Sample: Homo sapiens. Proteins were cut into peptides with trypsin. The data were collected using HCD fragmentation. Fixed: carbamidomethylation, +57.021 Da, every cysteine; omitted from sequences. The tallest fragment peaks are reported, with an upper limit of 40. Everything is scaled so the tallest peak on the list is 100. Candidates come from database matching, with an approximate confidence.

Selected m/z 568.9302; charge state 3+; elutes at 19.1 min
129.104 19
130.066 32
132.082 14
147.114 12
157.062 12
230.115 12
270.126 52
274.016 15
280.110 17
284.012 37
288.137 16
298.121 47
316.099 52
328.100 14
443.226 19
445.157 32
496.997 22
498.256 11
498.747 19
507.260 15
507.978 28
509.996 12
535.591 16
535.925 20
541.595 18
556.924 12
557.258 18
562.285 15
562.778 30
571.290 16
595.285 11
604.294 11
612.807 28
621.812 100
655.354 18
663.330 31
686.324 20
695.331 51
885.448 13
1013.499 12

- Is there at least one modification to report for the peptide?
  Yes, report oxidation on M3.

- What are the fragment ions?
  129.104 [y1-H2O] | 130.066 [y2-NH3^2] | 147.114 [y1] | 230.115 [internal TQ] | 288.137 [a2] | 298.121 [b2-H2O] | 443.226 [y7^2] | 445.157 [b3-H2O] | 498.256 [y8-H2O^2] | 498.747 [y8-NH3^2] | 507.260 [y8^2] | 562.285 [y9-H2O^2] | 562.778 [y9-NH3^2] | 571.290 [y9^2] | 612.807 [y10-H2O^2] | 621.812 [y10^2] | 655.354 [y5] | 663.330 [y11-CH4SO^2] | 686.324 [y11-H2O^2] | 695.331 [y11^2] | 885.448 [y7] | 1013.499 [y8]

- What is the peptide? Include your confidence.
  EWM(ox)TQQTEHNKEK [very strong, 99%]

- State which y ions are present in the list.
  y1, y5, y7, y8, y9, y10 and y11.

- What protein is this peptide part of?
  ATP-dependent RNA helicase SUPV3L1, mitochondrial (SUPV3L1, Q8IYB8), residues 754 to 766.

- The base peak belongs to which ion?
  The peak at m/z 621.812 is the ion y10^2, which here means the last 10 residues (TQQTEHNKEK), charge 2+.

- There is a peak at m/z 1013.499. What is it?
  The peak at m/z 1013.499 is y8: the last 8 residues (QTEHNKEK), charge 1+.